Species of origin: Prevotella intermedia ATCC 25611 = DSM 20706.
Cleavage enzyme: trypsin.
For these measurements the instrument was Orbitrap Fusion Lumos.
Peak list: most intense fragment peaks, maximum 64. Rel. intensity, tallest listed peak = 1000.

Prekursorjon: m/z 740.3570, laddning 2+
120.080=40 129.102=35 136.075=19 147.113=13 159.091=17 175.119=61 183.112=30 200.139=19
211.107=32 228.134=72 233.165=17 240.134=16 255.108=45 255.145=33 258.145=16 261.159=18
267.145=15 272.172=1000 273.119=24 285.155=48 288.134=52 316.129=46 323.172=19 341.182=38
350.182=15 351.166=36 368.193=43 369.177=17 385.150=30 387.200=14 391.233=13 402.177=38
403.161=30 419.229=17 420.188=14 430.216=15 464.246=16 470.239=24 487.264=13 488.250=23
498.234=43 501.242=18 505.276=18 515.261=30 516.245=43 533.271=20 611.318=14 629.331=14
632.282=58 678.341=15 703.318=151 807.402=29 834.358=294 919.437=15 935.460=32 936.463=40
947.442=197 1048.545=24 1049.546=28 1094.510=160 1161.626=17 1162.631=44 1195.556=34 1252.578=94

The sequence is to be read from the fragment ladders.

Since the precursor at m/z 740.3570 has charge 2+, its neutral mass is 1478.699 Da.

The y ladder begins at 19.018 (water plus a proton) and is read from the C-terminus:
y1 175.119: +156.101 = R
y2 272.172: +97.053 = P
y3 387.200: +115.028 = D
y4 501.242: +114.042 = N
y5 632.282: +131.040 = M
y6 703.318: +71.036 = A
y7 834.358: +131.040 = M
y8 947.442: +113.084 = L/I
y9 1094.510: +147.068 = F
y10 1195.556: +101.046 = T
y11 1252.578: +57.022 = G
Intact peptide (MH+) less the final y ion: 227.13 = a mass that would fit A + R, or L/I + N, or Q + V

b series from the N-terminal end, starting value H+ (1.007):
b2 228.134: +227.127 = a mass that would fit A + R, or L/I + N, or Q + V
b3 285.155: +57.021 = G
b5 533.271: +248.116 = a mass that would fit F + T

Reading, N- to C-terminus: {227.127}GTFLMAMNDPR (unresolved stretches are given as masses). Any L could be I.

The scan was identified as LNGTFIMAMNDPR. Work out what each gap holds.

227.127 Da is LN, whose residues add up to 227.127.
Calculated mass 1478.701 Da; observed 1478.699 Da.

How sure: firm
Fragment assignments: 272.172 (y2); 834.358 (y7); 947.442 (y8); 1094.510 (y9); 703.318 (y6); 1252.578 (y11); 228.134 (b2); 175.119 (y1); 632.282 (y5); 285.155 (b3); 255.108 (internal-NGT-H2O); 368.193 (b4-H2O); 516.245 (b5-NH3); 120.080 (imm F); 1195.556 (y10); 255.145 (y2-NH3); 211.107 (b2-NH3); 515.261 (b5-H2O); 273.119 (internal-NGT); 533.271 (b5); 200.139 (a2); 501.242 (y4); 505.276 (a5); 261.159 (internal-FI); 233.165 (internal-FI-CO); 369.177 (b4-NH3); 419.229 (internal-GTFI); 267.145 (b3-H2O); 387.200 (y3); 420.188 (internal-NGTF); 629.331 (b6-NH3)